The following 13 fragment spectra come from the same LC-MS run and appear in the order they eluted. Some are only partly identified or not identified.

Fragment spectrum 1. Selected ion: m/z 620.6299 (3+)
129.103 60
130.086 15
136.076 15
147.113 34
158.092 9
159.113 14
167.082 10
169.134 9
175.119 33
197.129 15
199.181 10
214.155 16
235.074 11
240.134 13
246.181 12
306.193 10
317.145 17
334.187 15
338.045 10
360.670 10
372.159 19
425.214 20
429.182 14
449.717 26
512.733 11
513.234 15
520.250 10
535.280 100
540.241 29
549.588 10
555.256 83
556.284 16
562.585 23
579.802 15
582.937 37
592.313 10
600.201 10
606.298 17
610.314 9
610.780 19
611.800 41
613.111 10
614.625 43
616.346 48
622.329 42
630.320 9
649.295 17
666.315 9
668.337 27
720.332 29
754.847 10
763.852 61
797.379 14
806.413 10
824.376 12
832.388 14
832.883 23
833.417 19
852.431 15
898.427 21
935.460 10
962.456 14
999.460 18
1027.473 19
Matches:
1. [Delta:H(2)C(2)]-LGHGEEALETEKDYSR | moderate
Fragment assignments: 175.12 is y1 +R, 425.21 is y3 +YS, 540.24 is y4 +D, 668.34 is y5 +K, 797.38 is y6 +E, 898.43 is y7 +T, 449.72 is y7(2+), 1027.47 is y8 +E, 606.30 is y10(2+) +AL, 763.85 is y13(2+) +GEE, 832.39 is y14(2+) +H, 555.26 is y14(3+), 197.13 is b2 +[Delta:H(2)C(2)]-LG, 334.19 is b3 +H, 520.25 is b5 +GE, 649.30 is b6 +E, 720.33 is b7 +A, 360.67 is b7(2+), 833.42 is b8 +L, 962.46 is b9 +E, 158.09 is y1-NH3, 754.85 is y13-H2O(2+), 169.13 is a2, 306.19 is a3, 614.63 is parent-H2O(3+), 136.08 is imm Y, 832.88 is y14(2+) iso1

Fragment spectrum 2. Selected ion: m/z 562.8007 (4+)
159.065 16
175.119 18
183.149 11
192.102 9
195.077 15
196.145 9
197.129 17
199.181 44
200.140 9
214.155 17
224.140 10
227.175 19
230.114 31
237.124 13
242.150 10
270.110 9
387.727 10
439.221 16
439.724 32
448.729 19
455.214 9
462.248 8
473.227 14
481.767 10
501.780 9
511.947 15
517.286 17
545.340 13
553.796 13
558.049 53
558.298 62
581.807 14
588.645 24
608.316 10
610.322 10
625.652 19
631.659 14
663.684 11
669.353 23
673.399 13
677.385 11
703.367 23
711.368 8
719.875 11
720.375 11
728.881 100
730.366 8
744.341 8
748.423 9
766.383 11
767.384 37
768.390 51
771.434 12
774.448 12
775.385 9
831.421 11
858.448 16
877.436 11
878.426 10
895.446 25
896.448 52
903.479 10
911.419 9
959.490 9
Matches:
1. QLIETEKGSVEASTTQEKLR selected as M+1 | very strong
Bond coverage: 12 of 19; Protein match: Short stop, isoform H (shot, A1Z9J3)
Fragment assignments: 175.12 is y1 +R, 545.34 is y4 +EKL, 673.40 is y5 +Q, 774.45 is y6 +T, 387.73 is y6(2+), 481.77 is y8(2+) +ST, 517.29 is y9(2+) +A, 581.81 is y10(2+) +E, 703.37 is y13(2+) +GSV, 511.95 is y14(3+) +K, 588.65 is y16(3+) +TE, 631.66 is y17(3+) +E, 669.35 is y18(3+) +I, 242.15 is b2 +QL, 200.14 is y3-NH3(2+), 224.14 is b2-H2O, 214.16 is a2, 558.05 is parent-H2O(4+), 558.30 is parent-NH3(4+), 473.23 is internal IETE

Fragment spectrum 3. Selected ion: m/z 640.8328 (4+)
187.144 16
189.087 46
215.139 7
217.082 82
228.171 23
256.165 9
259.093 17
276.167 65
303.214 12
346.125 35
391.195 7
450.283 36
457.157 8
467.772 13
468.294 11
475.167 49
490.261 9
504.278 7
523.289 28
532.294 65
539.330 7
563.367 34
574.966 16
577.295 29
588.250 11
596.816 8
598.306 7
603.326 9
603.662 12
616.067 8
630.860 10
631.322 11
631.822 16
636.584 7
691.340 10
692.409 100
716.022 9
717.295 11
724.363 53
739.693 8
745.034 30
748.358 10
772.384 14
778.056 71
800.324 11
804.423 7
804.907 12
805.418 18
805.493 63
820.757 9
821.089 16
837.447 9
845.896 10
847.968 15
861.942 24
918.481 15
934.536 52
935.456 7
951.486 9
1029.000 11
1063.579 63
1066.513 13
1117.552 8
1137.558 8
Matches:
1. VKVSGTGLKEGQTHADNIFSVDTR selected as M+1 | very strong
Bond coverage: 13 of 23
Fragment assignments: 276.17 is y2 +TR, 391.20 is y3 +D, 490.26 is y4 +V, 577.30 is y5 +S, 724.36 is y6 +F, 837.45 is y7 +I, 951.49 is y8 +N, 1066.51 is y9 +D, 1137.56 is y10 +A, 716.02 is y20(3+), 745.03 is y21(3+) +S, 778.06 is y22(3+) +V, 820.76 is y23(3+) +K, 228.17 is b2 +VK, 861.94 is b17(2+), 574.97 is b17(3+), 918.48 is b18(2+) +I, 821.09 is y23(3+) iso1

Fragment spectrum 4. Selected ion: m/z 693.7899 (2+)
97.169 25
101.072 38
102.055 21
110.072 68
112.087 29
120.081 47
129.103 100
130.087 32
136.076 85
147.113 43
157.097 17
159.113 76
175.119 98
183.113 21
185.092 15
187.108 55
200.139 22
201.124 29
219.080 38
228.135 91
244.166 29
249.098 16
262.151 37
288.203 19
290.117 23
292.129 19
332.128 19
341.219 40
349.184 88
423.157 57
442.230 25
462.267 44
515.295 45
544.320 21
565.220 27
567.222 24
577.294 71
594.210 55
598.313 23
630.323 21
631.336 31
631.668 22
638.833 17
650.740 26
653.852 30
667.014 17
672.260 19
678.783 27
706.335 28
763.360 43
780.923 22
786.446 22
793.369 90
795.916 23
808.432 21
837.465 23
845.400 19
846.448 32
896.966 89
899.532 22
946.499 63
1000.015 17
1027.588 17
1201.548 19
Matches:
1. LNVDVSEDISSR with an iron(III) ion in place of three protons (+52.911 Da) (unlocalised) | strong
Protein match: Eukaryotic translation initiation factor 4G1, isoform B (eIF4G1, A8DZ29)
Fragment assignments: 175.12 is y1 +R, 262.15 is y2 +S, 349.18 is y3 +S, 462.27 is y4 +I, 577.29 is y5 +D, 706.34 is y6 +E, 793.37 is y7 +S, 228.14 is b2 +LN, 594.21 is b5 +VD[Cation:Fe]V, 200.14 is a2, 102.06 is imm E, 112.09 is imm R-NH3

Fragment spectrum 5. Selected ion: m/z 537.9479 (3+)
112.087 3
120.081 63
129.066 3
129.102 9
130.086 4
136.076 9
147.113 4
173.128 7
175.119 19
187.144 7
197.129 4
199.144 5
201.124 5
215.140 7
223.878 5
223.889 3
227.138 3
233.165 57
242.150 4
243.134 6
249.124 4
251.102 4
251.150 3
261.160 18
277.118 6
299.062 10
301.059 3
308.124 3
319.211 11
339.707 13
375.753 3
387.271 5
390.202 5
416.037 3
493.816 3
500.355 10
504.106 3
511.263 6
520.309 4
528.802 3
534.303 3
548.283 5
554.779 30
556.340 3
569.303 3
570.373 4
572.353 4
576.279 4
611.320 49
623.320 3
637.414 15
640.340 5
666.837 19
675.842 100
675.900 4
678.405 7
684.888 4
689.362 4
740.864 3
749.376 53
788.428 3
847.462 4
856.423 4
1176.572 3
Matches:
1. LFELSNNDFSLRR selected as M+1 | very strong
Bond coverage: 7 of 12; Protein match: Phosphatidylinositol glycan anchor biosynthesis class T (PIG-T, Q9W3G0)
Fragment assignments: 175.12 is y1 +R, 678.41 is y5, 339.71 is y5(2+), 511.26 is y8(2+) +NND, 554.78 is y9(2+) +S, 611.32 is y10(2+) +L, 675.84 is y11(2+) +E, 749.38 is y12(2+) +F, 261.16 is b2 +LF, 390.20 is b3 +E, 666.84 is y11-H2O(2+), 740.86 is y12-NH3(2+), 233.17 is a2, 173.13 is internal LS-CO, 201.12 is internal LS, 215.14 is internal EL-CO, 243.13 is internal EL, 249.12 is internal FE-CO, 277.12 is internal FE, 112.09 is imm R-NH3, 120.08 is imm F

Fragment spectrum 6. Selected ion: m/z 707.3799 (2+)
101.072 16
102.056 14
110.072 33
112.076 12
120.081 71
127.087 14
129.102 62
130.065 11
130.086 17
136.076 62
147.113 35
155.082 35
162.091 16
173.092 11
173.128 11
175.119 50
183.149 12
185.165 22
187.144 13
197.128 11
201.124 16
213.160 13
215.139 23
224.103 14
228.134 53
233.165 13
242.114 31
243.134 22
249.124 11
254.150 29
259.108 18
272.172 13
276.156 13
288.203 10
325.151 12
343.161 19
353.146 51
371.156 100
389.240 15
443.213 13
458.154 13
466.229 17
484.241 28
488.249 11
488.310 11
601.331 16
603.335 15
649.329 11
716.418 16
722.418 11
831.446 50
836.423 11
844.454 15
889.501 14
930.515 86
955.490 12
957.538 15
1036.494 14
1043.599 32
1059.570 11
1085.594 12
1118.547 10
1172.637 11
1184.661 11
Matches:
1. [Delta:H(2)C(2)]-AGSEIVDIDVIEK | strong
Bond coverage: 11 of 12; Protein match: Filamin-A (cher, Q9VEN1)
Fragment assignments: 147.11 is y1 +K, 276.16 is y2 +E, 389.24 is y3 +I, 488.31 is y4 +V, 603.34 is y5 +D, 716.42 is y6 +I, 831.45 is y7 +D, 930.52 is y8 +V, 1043.60 is y9 +I, 1172.64 is y10 +E, 155.08 is b2 +[Delta:H(2)C(2)]-AG, 242.11 is b3 +S, 371.16 is b4 +E, 484.24 is b5 +I, 129.10 is y1-H2O, 130.09 is y1-NH3, 224.10 is b3-H2O, 353.15 is b4-H2O, 466.23 is b5-H2O, 127.09 is a2, 343.16 is a4, 185.17 is internal IV-CO, 213.16 is internal IV, 215.14 is internal EI-CO, 243.13 is internal EI, 443.21 is internal VDID, 102.06 is imm E

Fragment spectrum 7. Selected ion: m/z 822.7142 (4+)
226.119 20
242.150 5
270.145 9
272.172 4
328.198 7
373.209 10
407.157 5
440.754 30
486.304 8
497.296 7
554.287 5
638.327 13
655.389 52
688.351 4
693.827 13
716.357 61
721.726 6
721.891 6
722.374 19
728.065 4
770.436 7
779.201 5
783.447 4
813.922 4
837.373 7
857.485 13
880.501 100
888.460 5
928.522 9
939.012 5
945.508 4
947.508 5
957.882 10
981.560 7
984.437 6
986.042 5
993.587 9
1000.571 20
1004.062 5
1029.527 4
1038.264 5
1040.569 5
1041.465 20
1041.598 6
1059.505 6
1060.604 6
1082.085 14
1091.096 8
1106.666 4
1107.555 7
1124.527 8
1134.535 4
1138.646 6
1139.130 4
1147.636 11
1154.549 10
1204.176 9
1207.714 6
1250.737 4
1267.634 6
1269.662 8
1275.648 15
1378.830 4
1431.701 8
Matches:
1. SSLGAANDSLLKPLKINDEITIIPQPASKPR selected as M+1 | strong
Bond coverage: 11 of 30
Fragment assignments: 272.17 is y2 +PR, 655.39 is y6, 328.20 is y6(2+), 783.45 is y7 +Q, 880.50 is y8 +P, 440.75 is y8(2+), 993.59 is y9 +I, 497.30 is y9(2+), 1106.67 is y10 +I, 1207.71 is y11 +T, 957.88 is y26(3+), 981.56 is y27(3+) +A, 1000.57 is y28(3+) +G, 1029.53 is b11, 1040.57 is b20(2+), 1091.10 is b21(2+) +T, 1147.64 is b22(2+) +I, 1204.18 is b23(2+) +I, 270.15 is b3-H2O, 1082.09 is b21-H2O(2+), 1139.13 is b22-NH3(2+), 226.12 is internal PQ, 242.15 is internal LGA

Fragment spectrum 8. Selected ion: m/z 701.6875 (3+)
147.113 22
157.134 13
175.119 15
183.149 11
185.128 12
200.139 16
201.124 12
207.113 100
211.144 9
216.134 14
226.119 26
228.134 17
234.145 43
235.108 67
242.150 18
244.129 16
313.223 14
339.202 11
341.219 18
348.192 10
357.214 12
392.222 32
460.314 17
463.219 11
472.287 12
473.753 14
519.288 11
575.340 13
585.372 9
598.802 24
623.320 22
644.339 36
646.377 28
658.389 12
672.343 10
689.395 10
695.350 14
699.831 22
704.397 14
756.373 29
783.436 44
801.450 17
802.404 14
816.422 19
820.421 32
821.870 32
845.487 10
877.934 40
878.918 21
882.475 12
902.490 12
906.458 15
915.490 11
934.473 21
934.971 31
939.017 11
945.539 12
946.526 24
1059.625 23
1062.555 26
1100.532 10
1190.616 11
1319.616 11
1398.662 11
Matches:
1. SFLDKLSDSYYHADLLSK selected as M+1 | very strong
Bond coverage: 14 of 17
Fragment assignments: 147.11 is y1 +K, 234.15 is y2 +S, 460.31 is y4 +LL, 575.34 is y5 +D, 646.38 is y6 +A, 783.44 is y7 +H, 392.22 is y7(2+), 473.75 is y8(2+) +Y, 598.80 is y10(2+) +SY, 1398.66 is y12 +SD, 699.83 is y12(2+), 756.37 is y13(2+) +L, 820.42 is y14(2+) +K, 877.93 is y15(2+) +D, 934.47 is y16(2+) +L, 623.32 is y16(3+), 672.34 is y17(3+) +F, 235.11 is b2 +SF, 348.19 is b3 +L, 463.22 is b4 +D, 704.40 is b6 +KL, 906.46 is b8 +SD, 1319.62 is b11 +SYY, 821.87 is b14(2+) +HAD, 216.13 is y2-H2O, 207.11 is a2, 695.35 is parent-H2O(3+), 201.12 is internal LS, 244.13 is internal DK, 357.21 is internal LDK, 934.97 is y16(2+) iso1

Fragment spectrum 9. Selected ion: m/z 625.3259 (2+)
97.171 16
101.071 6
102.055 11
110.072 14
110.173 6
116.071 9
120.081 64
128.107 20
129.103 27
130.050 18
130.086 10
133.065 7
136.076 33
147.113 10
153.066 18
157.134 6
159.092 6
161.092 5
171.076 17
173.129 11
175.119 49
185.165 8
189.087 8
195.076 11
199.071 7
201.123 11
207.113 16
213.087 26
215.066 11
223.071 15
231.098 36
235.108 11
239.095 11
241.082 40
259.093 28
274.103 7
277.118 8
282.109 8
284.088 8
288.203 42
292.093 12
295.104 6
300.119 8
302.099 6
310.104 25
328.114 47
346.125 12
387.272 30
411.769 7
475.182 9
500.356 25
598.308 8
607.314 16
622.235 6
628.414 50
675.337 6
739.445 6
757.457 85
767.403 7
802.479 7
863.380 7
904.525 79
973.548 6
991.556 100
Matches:
1. [Acetyl]-DTSFEQLVLR | strong
Bond coverage: 8 of 9; Protein match: Fatty acid synthase (FASN1, B7Z001)
Fragment assignments: 175.12 is y1 +R, 288.20 is y2 +L, 387.27 is y3 +V, 500.36 is y4 +L, 628.41 is y5 +Q, 757.46 is y6 +E, 904.53 is y7 +F, 991.56 is y8 +S, 259.09 is b2 +[Acetyl]-DT, 346.13 is b3 +S, 622.24 is b5 +FE, 863.38 is b7 +QL, 739.45 is y6-H2O, 973.55 is y8-H2O, 241.08 is b2-H2O, 328.11 is b3-H2O, 475.18 is b4-H2O, 130.05 is a1, 231.10 is a2, 161.09 is internal TS-CO, 171.08 is internal TS-H2O, 189.09 is internal TS, 207.11 is internal SF-CO, 235.11 is internal SF, 277.12 is internal FE, 101.07 is imm Q, 102.06 is imm E, 120.08 is imm F

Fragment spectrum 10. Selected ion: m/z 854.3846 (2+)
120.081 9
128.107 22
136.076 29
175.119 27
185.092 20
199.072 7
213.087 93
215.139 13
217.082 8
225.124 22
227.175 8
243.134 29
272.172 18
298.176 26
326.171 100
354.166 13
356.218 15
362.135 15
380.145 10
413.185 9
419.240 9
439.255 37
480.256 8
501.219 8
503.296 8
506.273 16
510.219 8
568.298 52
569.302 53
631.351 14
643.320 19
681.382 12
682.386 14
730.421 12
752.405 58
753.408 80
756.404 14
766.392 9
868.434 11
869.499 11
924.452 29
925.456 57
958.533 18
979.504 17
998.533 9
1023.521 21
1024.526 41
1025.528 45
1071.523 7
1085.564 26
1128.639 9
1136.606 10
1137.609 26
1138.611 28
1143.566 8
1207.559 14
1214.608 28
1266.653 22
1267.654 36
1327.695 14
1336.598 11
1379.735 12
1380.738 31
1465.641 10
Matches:
1. [Acetyl]-ISEEC[Nethylmaleimide]GGVM[Oxidation]ISFPR | strong
Bond coverage: 9 of 13; Protein match: Drosophila dodeca-satellite protein 1 (Dp1, Q9U982)
Fragment assignments: 175.12 is y1 +R, 272.17 is y2 +P, 419.24 is y3 +F, 506.27 is y4 +S, 766.39 is y6 +M[Oxidation]I, 979.50 is y9 +GGV, 1207.56 is y10 +C[Nethylmaleimide], 1336.60 is y11 +E, 1465.64 is y12 +E, 243.13 is b2 +[Acetyl]-IS, 501.22 is b4 +EE, 1143.57 is y10-CH4SO, 225.12 is b2-H2O, 354.17 is b3-H2O, 128.11 is a1, 215.14 is a2, 120.08 is imm F

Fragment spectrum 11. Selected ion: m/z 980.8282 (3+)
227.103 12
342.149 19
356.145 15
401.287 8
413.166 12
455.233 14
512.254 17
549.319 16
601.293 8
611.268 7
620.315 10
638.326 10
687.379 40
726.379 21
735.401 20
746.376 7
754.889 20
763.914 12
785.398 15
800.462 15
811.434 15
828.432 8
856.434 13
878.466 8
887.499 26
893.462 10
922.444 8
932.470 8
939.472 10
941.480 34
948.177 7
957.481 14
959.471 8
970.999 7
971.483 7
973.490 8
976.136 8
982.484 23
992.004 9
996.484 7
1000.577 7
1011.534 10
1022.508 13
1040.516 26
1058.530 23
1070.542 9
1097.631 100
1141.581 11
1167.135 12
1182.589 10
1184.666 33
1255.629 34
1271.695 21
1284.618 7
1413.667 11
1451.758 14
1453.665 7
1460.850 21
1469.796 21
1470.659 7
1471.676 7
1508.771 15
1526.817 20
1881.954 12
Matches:
1. QSHVSVFATTPEEGPTSSPLSLGNDLIR selected as M+1 | very strong
Bond coverage: 16 of 27
Fragment assignments: 401.29 is y3 +LIR, 687.38 is y6 +GND, 800.46 is y7 +L, 887.50 is y8 +S, 1000.58 is y9 +L, 1097.63 is y10 +P, 549.32 is y10(2+), 1184.67 is y11 +S, 1271.70 is y12 +S, 1469.80 is y14 +PT, 735.40 is y14(2+), 1526.82 is y15 +G, 763.91 is y15(2+), 828.43 is y16(2+) +E, 1881.95 is y18 +PE, 941.48 is y18(2+), 992.00 is y19(2+) +T, 638.33 is b6, 785.40 is b7 +F, 856.43 is b8 +A, 957.48 is b9 +T, 1058.53 is b10 +T, 1284.62 is b12 +PE, 1413.67 is b13 +E, 932.47 is y18-H2O(2+), 620.32 is b6-H2O, 939.47 is b9-H2O, 1040.52 is b10-H2O, 1453.67 is b14-NH3, 227.10 is internal PE, 356.15 is internal PEE, 413.17 is internal PEEG, 611.27 is internal PEEGPT

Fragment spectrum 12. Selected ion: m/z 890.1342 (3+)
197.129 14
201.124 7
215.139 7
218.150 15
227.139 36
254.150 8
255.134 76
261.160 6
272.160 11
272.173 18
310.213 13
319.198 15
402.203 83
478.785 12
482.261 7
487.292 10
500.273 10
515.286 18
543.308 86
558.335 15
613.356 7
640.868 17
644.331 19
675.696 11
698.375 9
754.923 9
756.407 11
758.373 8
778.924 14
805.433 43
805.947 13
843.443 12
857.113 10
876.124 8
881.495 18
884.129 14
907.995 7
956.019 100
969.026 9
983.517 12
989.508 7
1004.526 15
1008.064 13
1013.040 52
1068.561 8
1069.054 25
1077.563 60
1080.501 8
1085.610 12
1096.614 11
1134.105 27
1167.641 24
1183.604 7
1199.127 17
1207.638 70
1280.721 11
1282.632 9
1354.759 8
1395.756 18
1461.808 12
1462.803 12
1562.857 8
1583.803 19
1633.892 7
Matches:
1. [Delta:H(2)C(2)]-VEFIENPKEASVVDERLEGIVNR | moderate
Fragment assignments: 558.34 is y5, 478.79 is y8(2+) +RLE, 1085.61 is y9 +E, 543.31 is y9(2+), 778.92 is y14(2+), 843.44 is y15(2+) +E, 956.02 is y17(2+) +PK, 1013.04 is y18(2+) +N, 1077.56 is y19(2+) +E, 1134.11 is y20(2+) +I, 756.41 is y20(3+), 1207.64 is y21(2+) +F, 805.43 is y21(3+), 255.13 is b2 +[Delta:H(2)C(2)]-VE, 402.20 is b3 +F, 515.29 is b4 +I, 644.33 is b5 +E, 758.37 is b6 +N, 983.52 is b8 +PK, 1183.60 is b10 +EA, 1583.80 is b14, 1004.53 is y18-NH3(2+), 1069.05 is y19-NH3(2+), 1199.13 is y21-NH3(2+), 227.14 is a2, 487.29 is a4, 884.13 is parent-H2O(3+), 261.16 is internal FI

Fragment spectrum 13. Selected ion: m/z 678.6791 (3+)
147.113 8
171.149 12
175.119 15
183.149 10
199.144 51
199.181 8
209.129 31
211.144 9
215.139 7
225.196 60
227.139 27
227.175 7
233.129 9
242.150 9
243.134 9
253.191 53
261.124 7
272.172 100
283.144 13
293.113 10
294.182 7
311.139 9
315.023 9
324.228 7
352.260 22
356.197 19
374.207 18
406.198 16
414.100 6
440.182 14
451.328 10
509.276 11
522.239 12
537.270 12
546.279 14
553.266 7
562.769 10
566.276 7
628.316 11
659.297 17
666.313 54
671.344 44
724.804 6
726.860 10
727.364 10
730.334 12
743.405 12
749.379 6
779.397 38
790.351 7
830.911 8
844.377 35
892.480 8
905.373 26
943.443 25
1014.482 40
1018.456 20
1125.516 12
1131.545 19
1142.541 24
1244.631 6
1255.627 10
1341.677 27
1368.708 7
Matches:
1. [Delta:H(2)C(2)]-LSFYELLQAVNAHC[Nethylmaleimide]FK | strong
Bond coverage: 14 of 15; Protein match: Exportin-1 (emb, Q9TVM2)
Fragment assignments: 147.11 is y1 +K, 294.18 is y2 +F, 522.24 is y3 +C[Nethylmaleimide], 659.30 is y4 +H, 730.33 is y5 +A, 844.38 is y6 +N, 943.44 is y7 +V, 1014.48 is y8 +A, 1142.54 is y9 +Q, 1255.63 is y10 +L, 628.32 is y10(2+), 1368.71 is y11 +L, 749.38 is y12(2+) +E, 830.91 is y13(2+) +Y, 227.14 is b2 +[Delta:H(2)C(2)]-LS, 374.21 is b3 +F, 537.27 is b4 +Y, 666.31 is b5 +E, 779.40 is b6 +L, 892.48 is b7 +L, 1125.52 is y9-NH3, 209.13 is b2-H2O, 356.20 is b3-H2O, 199.14 is a2, 509.28 is a4, 199.18 is internal LL-CO, 215.14 is internal EL-CO, 227.18 is internal LL, 242.15 is internal LQ, 243.13 is internal EL, 283.14 is internal FY-CO, 293.11 is internal YE, 311.14 is internal FY, 406.20 is internal YEL, 440.18 is internal FYE, 553.27 is internal FYEL

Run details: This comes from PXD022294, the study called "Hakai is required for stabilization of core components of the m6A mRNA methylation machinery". In terms of species, the sample is from Drosophila melanogaster. Sample details: strain: S2R+; material: cells; genotype: control knockdown (lacZ dsRNA). Protein cleavage by trypsin. MS2 spectra: HCD, acquired on Q Exactive Plus.